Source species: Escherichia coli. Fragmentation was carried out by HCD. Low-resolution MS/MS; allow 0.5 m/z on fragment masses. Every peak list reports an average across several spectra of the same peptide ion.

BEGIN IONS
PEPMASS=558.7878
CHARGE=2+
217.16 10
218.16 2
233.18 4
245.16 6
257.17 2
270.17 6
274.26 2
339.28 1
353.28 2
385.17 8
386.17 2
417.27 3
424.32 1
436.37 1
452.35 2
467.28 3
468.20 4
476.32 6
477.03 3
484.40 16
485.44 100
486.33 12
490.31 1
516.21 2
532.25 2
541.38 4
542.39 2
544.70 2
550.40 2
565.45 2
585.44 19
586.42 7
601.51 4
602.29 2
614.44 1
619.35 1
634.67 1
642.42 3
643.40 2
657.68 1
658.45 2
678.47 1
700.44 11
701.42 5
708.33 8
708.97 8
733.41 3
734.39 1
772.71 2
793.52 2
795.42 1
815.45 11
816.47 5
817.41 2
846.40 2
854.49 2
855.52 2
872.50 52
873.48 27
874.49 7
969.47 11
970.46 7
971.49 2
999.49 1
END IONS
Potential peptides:
#1 FPGDDTPIVR	0.99
Matched intensity: 70%; Bond coverage: 6 of 9; Order not shown by the fragments: P7-R10
Fragment matches: 217.16 a2 | 245.16 b2 | 417.27 b4 | 467.28 y4-NH3 | 476.32 y9-H2O²⁺ | 484.40 y4 | 485.44 y9²⁺ | 585.44 y5 | 586.42 y5+i | 700.44 y6 | 701.42 y6+i | 815.45 y7 | 816.47 y7+i | 854.49 y8-H2O | 872.50 y8 | 873.48 y8+i | 969.47 y9 | 970.46 y9+i